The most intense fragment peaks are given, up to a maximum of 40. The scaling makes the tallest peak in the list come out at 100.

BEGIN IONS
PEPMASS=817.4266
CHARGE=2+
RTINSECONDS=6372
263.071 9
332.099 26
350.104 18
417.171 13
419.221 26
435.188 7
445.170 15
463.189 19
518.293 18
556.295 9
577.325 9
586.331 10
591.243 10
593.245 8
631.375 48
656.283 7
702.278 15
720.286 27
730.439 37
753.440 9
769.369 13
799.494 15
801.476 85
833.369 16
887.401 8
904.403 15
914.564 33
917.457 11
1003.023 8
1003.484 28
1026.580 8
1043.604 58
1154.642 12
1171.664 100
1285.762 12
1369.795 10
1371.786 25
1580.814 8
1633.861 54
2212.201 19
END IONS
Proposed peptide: DM[+15.9949]SIQELAVLVSGQK
ID confidence: 99%
Elemental formula: C69H120N18O25S | Theoretical neutral mass: 1632.8393 Da | Mass error: -0.4 ppm | Share of listed intensity explained: 76% | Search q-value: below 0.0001 | From protein: Periplakin (PPL, O60437) | Residues: 1742-1756 | Protein's organism: Homo sapiens | Observed mass: 1632.839 Da | Order not shown by the fragments: D1-M2, S12-K15
Peak identities:
b_2 263.07
b_3 350.10
y_4 419.22
a_4 435.19
b_4-H2O 445.17
b_4 463.19
y_5 518.29
y_11-H2O++ 577.33
y_11++ 586.33
b_5 591.24
y_6 631.38
b_6-CH4SO 656.28
b_6-H2O 702.28
b_6 720.29
y_7 730.44
b_7-CH4SO 769.37
y_8 801.48
b_7 833.37
b_8 904.40
y_9 914.56
b_9 1003.48
y_10-NH3 1026.58
y_10 1043.60
y_11-NH3 1154.64
y_11 1171.66
y_13 1371.79

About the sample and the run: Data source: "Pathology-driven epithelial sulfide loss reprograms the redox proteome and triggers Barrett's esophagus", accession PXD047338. The sample derives from Homo sapiens. Experimental condition: material: esophageal biopsy. The digest was prepared with trypsin. These spectra were measured on timsTOF Pro 2.